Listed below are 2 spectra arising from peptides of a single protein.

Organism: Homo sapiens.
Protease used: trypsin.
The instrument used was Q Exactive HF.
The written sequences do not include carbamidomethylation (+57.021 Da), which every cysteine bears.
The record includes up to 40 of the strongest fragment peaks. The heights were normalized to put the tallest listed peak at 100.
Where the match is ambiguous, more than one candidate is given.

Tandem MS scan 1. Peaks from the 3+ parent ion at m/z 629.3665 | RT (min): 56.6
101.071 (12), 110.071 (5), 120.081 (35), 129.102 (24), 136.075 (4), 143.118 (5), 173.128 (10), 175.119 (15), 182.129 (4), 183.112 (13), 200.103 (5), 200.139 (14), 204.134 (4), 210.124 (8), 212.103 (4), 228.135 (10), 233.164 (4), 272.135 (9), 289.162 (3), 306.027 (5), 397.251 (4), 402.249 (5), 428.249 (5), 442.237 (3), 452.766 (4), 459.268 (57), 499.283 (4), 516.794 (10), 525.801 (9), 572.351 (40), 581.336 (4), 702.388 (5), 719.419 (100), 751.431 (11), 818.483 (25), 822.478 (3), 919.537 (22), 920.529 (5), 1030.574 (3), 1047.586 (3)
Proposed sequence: QVLKEGIAQTVFLGLNR
Match confidence: 99%
Alternative assignments: none close
Marked peaks: 719.419 -> y6 | 459.268 -> y4 | 572.351 -> y5 | 120.081 -> immonium F | 818.483 -> y7 | 919.537 -> y8 | 175.119 -> y1 | 200.139 -> a2 | 101.071 -> a1 | 751.431 -> b7-NH3 | 228.135 -> b2 | 272.135 -> y2-NH3 | 525.801 -> b10-H2O^2+ | 210.124 -> b2-H2O | 402.249 -> y3 | 702.388 -> y6-NH3 | 428.249 -> internal LKEG | 200.103 -> internal AQ | 581.336 -> b5-NH3 | 289.162 -> y2 | 1030.574 -> y9-NH3 | 822.478 -> b8-NH3 | 1047.586 -> y9 | 442.237 -> y4-NH3

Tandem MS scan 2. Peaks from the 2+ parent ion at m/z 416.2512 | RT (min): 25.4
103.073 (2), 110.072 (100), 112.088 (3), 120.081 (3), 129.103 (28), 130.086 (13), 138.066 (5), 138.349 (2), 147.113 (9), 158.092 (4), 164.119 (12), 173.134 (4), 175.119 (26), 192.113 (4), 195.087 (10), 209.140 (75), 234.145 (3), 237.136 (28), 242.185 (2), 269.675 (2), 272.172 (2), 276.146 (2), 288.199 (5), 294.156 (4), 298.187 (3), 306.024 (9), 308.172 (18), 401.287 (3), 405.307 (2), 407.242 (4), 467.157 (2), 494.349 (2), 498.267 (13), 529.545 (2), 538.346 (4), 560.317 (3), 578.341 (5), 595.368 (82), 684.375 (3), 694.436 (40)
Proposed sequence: HVGHLLR
Match confidence: 99%
Alternative assignments: none close
Marked peaks: 110.072 -> immonium H | 595.368 -> y5 | 209.140 -> a2 | 694.436 -> y6 | 237.136 -> b2 | 175.119 -> y1 | 308.172 -> internal GHL | 195.087 -> internal GH | 288.199 -> y2 | 578.341 -> y5-NH3 | 538.346 -> y4 | 294.156 -> b3 | 158.092 -> y1-NH3 | 407.242 -> precursor-H2O^2+ | 112.088 -> immonium R-NH3 | 401.287 -> y3 | 298.187 -> y5^2+ | 269.675 -> y4^2+ | 276.146 -> b3-H2O

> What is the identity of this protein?
Glutathione synthetase (GSS, P48637).

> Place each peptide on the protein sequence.
QVLKEGIAQTVFLGLNR (109-125), HVGHLLR (444-450).

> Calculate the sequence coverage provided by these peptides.
24 of 474 residues, which is 5%.